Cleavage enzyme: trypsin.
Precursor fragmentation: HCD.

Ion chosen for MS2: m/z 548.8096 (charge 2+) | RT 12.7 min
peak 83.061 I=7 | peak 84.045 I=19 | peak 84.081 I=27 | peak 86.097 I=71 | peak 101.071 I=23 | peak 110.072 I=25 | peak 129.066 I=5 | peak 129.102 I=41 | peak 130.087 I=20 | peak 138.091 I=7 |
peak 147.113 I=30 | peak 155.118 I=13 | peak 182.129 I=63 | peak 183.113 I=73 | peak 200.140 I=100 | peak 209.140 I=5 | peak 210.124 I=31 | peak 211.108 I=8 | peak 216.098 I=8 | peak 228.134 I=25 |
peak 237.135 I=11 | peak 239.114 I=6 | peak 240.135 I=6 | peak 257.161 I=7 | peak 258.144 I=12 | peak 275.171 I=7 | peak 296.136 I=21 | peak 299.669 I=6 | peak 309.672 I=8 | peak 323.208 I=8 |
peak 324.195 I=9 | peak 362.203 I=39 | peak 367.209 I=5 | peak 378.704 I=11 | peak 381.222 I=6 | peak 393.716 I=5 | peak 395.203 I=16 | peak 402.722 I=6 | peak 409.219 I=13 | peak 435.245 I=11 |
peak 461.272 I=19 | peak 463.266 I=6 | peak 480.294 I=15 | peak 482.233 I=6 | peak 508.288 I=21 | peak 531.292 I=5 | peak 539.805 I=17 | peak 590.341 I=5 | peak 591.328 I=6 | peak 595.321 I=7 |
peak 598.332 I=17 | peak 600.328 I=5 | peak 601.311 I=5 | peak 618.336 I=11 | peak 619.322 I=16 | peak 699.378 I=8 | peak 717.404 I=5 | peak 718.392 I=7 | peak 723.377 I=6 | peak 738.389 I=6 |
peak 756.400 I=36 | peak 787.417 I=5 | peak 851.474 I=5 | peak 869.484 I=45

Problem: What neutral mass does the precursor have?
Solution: Taking the proton mass 1.00728 off the m/z and then multiplying by 2 gives 1095.605 Da.

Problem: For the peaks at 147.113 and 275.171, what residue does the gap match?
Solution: The gap is 128.058, which matches glutamine (Q), residue mass 128.059.

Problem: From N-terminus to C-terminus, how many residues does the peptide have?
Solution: It has 10 residues.

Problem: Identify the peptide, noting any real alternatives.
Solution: QVLGTHVSQK
ID confidence: secure, 99%
Close rivals: none close

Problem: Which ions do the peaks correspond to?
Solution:
84.045  imm Q-NH3
84.081  imm K-NH3
86.097  imm L/I
101.071  a1
110.072  imm H
129.102  y1-H2O
130.087  y1-NH3
147.113  y1
200.140  a2
209.140  int. HV-CO
210.124  b2-H2O
211.108  b2-NH3
216.098  int. SQ
228.134  b2
237.135  int. HV
239.114  int. TH
257.161  y2-H2O
258.144  y2-NH3
275.171  y2
296.136  int. GTH
299.669  y5++
309.672  b6-H2O++
323.208  b3-H2O
324.195  b3-NH3
362.203  y3
378.704  y7++
395.203  int. GTHV
402.722  b8-H2O++
409.219  int. LGTH
435.245  y8++
461.272  y4
539.805  precursor-H2O++
598.332  y5
618.336  b6-H2O
619.322  b6-NH3
699.378  y6
717.404  b7-H2O
718.392  b7-NH3
738.389  y7-H2O
756.400  y7
851.474  y8-H2O
869.484  y8

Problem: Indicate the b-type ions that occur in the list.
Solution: b2.

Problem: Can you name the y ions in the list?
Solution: y1, y2, y3, y4, y5, y6, y7 and y8.

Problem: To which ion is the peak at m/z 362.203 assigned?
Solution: The ion y3 accounts for m/z 362.203: the last 3 residues (SQK), charge 1+.

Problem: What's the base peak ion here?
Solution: Peak at m/z 200.140, assigned a2: the first 2 residues (QV), charge 1+, minus CO.